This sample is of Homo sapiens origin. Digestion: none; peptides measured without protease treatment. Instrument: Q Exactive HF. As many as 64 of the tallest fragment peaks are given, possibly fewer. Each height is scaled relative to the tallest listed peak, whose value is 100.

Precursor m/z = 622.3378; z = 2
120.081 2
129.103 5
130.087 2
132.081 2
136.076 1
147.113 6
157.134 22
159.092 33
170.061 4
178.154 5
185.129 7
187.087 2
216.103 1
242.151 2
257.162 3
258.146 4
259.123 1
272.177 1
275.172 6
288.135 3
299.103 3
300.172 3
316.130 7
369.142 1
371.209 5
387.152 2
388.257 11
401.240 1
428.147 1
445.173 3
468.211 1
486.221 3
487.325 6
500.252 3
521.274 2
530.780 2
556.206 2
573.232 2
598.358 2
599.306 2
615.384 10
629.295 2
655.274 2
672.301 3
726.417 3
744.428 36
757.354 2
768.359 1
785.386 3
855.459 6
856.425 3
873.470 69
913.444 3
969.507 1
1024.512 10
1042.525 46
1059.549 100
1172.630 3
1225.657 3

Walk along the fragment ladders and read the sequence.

The precursor's neutral mass is 1242.661 Da, given m/z 622.3378 and charge 2+.

From the C-terminus, the y series, with water plus one proton (19.018) as its origin:
y1 147.113: +128.095 = K
y2 275.172: +128.059 = Q
y3 388.257: +113.085 = L/I
y4 487.325: +99.068 = V
y5 615.384: +128.059 = Q
y6 744.428: +129.044 = E
y7 873.470: +129.042 = E
y8 1059.549: +186.079 = W
y9 1172.630: +113.081 = L/I
What is left from the last y ion to MH+: 71.04 = A

b series, N-terminal residue first, counted from a proton (1.007):
b2 185.129: +184.122 = perhaps A + L/I (order unknown)
b3 371.209: +186.080 = W
b4 500.252: +129.043 = E
b5 629.295: +129.043 = E
b6 757.354: +128.059 = Q
b7 856.425: +99.071 = V
b8 969.507: +113.082 = L/I
What remains between the final b ion and the whole peptide (MH+, less water)? 256.15 = perhaps K + Q (order unknown)

So the match is ALWEEQVLQK, and its mass works out to 1242.661 Da. Caveat: nothing in these steps tells L from I.

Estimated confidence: 99%
Fragment matches: 147.113 y1; 275.172 y2; 388.257 y3; 487.325 y4; 615.384 y5; 744.428 y6; 873.470 y7; 1059.549 y8; 1172.630 y9; 185.129 b2; 371.209 b3; 500.252 b4; 629.295 b5; 757.354 b6; 856.425 b7; 969.507 b8; 129.103 y1-H2O; 130.087 y1-NH3; 257.162 y2-H2O; 258.146 y2-NH3; 598.358 y5-NH3; 726.417 y6-H2O; 855.459 y7-H2O; 1042.525 y8-NH3; 521.274 y8-H2O²⁺; 157.134 a2; 242.151 int LQ; 272.177 int LW-CO; 288.135 int WE-CO; 300.172 int LW; 316.130 int WE; 369.142 int EEQ-H2O; 387.152 int EEQ; 445.173 int WEE; 486.221 int EEQV; 573.232 int WEEQ; 159.092 W immonium